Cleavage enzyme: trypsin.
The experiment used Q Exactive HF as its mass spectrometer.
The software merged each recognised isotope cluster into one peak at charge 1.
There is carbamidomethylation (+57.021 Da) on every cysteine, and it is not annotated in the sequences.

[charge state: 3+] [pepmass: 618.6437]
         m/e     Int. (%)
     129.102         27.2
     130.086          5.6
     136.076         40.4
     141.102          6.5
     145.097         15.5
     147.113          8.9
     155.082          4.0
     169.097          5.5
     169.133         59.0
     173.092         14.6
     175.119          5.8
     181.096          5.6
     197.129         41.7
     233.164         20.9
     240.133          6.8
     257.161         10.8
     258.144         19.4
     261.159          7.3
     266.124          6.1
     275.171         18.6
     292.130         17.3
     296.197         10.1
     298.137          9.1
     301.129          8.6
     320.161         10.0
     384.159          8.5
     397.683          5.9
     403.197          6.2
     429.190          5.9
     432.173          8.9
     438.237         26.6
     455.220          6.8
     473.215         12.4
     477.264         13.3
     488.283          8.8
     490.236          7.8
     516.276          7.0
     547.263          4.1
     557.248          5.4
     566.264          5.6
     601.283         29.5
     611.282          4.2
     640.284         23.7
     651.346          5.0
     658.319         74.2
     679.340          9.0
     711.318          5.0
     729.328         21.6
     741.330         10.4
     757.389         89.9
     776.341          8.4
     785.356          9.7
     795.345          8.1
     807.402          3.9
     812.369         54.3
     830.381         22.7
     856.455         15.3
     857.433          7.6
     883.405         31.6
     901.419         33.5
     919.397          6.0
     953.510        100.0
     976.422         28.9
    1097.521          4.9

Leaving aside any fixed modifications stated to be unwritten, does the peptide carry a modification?
No reportable modification.

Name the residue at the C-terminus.
K (lysine).

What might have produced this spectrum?
- ATYHQQTAPVVGYYQK | 0.99

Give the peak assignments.
y1-H2O: 129.102
y1-NH3: 130.086
immonium Y: 136.076
internal AP-CO: 141.102
a2: 145.097
y1: 147.113
b2-H2O: 155.082
internal AP: 169.097
internal PV-CO: 169.133
b2: 173.092
internal PV: 197.129
y2-H2O: 257.161
y2-NH3: 258.144
internal HQ: 266.124
y2: 275.171
b5-H2O++: 292.130
internal PVV: 296.197
internal YH: 301.129
internal VGY: 320.161
internal YHQ: 429.190
y3: 438.237
b4: 473.215
y8++: 477.264
internal YHQQ: 557.248
b5: 601.283
y5: 658.319
b6-H2O: 711.318
b6: 729.328
y6: 757.389
b7-H2O: 812.369
b7: 830.381
y7: 856.455
b8-H2O: 883.405
b8: 901.419
y8: 953.510
b10: 1097.521

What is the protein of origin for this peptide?
Adenylate kinase (ADK1, A0A2J8CEI8), residues 213 to 228.